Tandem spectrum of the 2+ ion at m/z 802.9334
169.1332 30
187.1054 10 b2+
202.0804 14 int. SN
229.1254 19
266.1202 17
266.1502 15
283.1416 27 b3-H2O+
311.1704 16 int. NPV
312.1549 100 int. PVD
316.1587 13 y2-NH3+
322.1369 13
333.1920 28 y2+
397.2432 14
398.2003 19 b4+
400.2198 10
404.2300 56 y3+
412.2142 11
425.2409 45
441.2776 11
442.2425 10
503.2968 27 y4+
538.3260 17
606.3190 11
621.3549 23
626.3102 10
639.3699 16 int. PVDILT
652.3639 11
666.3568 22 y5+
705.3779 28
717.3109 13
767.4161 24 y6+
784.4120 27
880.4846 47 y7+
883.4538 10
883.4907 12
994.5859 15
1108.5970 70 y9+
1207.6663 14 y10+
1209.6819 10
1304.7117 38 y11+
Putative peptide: VSNPVDILTYVAWK
ID confidence: 0.99
Also possible: nothing close
Modifications: none; Theoretical neutral mass: 1603.8610 Da; Error: -5.4 ppm; Observed mass: 1603.852 Da

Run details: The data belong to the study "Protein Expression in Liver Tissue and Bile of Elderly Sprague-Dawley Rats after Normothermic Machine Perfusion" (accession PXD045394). Species sampled: Rattus norvegicus. Recorded for this sample: strain: Sprague-Dawley; material: liver tissue. Peptides were produced with trypsin as the protease. Recorded on impact II.